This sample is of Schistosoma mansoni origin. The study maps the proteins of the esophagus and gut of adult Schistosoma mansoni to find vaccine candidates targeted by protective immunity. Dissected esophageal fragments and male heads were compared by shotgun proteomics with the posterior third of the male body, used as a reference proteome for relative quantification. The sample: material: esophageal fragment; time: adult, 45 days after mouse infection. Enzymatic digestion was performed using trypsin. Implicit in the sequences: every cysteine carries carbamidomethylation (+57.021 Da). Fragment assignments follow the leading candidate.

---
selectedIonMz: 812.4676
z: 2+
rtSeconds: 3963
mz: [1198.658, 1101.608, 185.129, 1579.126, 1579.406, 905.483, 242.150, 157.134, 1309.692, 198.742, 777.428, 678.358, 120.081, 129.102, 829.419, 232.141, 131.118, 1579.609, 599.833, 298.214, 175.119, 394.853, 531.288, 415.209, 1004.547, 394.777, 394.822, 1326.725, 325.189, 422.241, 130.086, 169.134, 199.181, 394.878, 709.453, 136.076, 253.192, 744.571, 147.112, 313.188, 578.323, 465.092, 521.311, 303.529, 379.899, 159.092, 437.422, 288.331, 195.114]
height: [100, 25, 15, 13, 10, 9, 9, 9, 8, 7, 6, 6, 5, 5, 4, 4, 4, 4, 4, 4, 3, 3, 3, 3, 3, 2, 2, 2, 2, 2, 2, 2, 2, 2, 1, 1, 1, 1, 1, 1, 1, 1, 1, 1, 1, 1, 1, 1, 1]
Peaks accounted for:
y1 175.119
y2 232.141
y5 531.288
y6 678.358
y7 777.428
y8 905.483
y9 1004.547
y10 1101.608
y11 1198.658
y11^2 599.833
y12 1326.725
b2 185.129
b3 298.214
y12-NH3 1309.692
a2 157.134
PP internal 195.114
IQ internal 242.150
PVQ internal 325.189
QPPV internal 422.241
PPVQV internal 521.311
Imm-F 120.081
Top candidate: ALIQPPVQVFGLEGR
Certainty: high, 99%
PTMs: none | Calculated mass: 1622.9144 Da | Explained intensity: 73% | Bonds covered: 11 of 14 | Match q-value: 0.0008 | Protein: Oligomycin sensitivity conferral protein (G4LWT1) | Protein positions: 17-31 | Species: Schistosoma mansoni | Precursor neutral mass: 1622.921 Da | Order not fixed by the main ion series: A1-L2, G11-E13